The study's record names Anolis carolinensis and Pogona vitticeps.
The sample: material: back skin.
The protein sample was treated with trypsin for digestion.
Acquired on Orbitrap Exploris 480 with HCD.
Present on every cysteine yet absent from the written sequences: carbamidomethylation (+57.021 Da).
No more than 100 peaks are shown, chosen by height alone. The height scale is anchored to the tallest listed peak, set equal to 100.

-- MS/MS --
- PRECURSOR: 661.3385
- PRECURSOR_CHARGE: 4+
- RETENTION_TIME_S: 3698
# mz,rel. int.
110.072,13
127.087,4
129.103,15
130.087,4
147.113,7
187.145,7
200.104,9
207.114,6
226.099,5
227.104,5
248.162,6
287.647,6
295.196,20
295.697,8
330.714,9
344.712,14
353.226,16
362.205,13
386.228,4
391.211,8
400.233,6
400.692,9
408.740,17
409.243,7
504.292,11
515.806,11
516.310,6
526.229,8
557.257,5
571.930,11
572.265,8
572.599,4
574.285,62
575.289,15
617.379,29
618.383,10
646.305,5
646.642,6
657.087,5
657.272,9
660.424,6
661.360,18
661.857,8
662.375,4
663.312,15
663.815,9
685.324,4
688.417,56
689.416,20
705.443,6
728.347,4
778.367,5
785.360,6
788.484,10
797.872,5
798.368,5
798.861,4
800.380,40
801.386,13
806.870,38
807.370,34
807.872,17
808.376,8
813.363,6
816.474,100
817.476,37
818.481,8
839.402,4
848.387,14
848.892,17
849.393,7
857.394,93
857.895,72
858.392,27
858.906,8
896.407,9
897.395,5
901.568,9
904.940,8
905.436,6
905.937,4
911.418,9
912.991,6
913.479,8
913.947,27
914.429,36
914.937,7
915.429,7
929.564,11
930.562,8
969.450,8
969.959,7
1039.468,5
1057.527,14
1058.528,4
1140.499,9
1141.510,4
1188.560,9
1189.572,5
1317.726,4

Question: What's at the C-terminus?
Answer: Residue: lysine (K).

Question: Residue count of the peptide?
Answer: Residue count: 23.

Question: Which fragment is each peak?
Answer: 147.113 is y1 +K | 248.162 is y2 +T | 362.205 is y3 +N | 574.285 is y5 +PD | 287.647 is y5^2 | 800.380 is y7 +PE | 400.692 is y7^2 | 1057.527 is y9 +KE | 1188.560 is y10 +M | 663.312 is y11^2 +H | 778.367 is y13^2 +TE | 806.870 is y14^2 +G | 857.394 is y15^2 +T | 571.930 is y15^3 | 913.947 is y16^2 +I | 391.211 is b3 +SFR | 504.292 is b4 +I | 617.379 is b5 +L | 688.417 is b6 +A | 344.712 is b6^2 | 816.474 is b7 +Q | 408.740 is b7^2 | 929.564 is b8 +I | 515.806 is b9^2 +T | 1317.726 is b12 +GTE | 129.103 is y1-H2O | 130.087 is y1-NH3 | 557.257 is y5-NH3 | 685.324 is y6-H2O | 911.418 is y8-H2O | 797.872 is y14-H2O^2 | 848.387 is y15-H2O^2 | 848.892 is y15-NH3^2 | 904.940 is y16-H2O^2 | 969.450 is y17-NH3^2 | 400.233 is b7-NH3^2 | 912.991 is b16-H2O^2 | 913.479 is b16-NH3^2 | 207.114 is a2 | 660.424 is a6 | 788.484 is a7 | 901.568 is a8 | 657.087 is precursor-NH3^4 | 200.104 is internal-AQ | 227.104 is internal-EP | 110.072 is H immonium | 409.243 is b7^2 13C | 516.310 is b9^2 13C | 572.265 is y15^3 13C | 572.599 is y15^3 13C2 | 575.289 is y5 13C | 618.383 is b5 13C | 663.815 is y11^2 13C | 689.416 is b6 13C | 798.368 is y14-H2O^2 13C | 801.386 is y7 13C | 807.370 is y14^2 13C | 807.872 is y14^2 13C2 | 808.376 is y14^2 13C3 | 817.476 is b7 13C | 818.481 is b7 13C2 | 849.393 is y15-NH3^2 13C | 857.895 is y15^2 13C | 858.392 is y15^2 13C2 | 905.436 is y16-H2O^2 13C | 905.937 is y16-H2O^2 13C2 | 930.562 is b8 13C | 969.959 is y17-NH3^2 13C | 1058.528 is y9 13C | 1189.572 is y10 13C

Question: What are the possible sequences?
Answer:
  SFRILAQITGTEHMKEPEPDNTK 99%

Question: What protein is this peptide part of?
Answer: PDZ and LIM domain protein 5 isoform X1 (PDLIM5, A0ABM5GK33, Pogona vitticeps), residues 300 to 322.

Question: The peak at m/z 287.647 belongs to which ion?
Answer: At m/z 287.647 the ion is y5^2, which denotes the last 5 residues (PDNTK), charge 2+.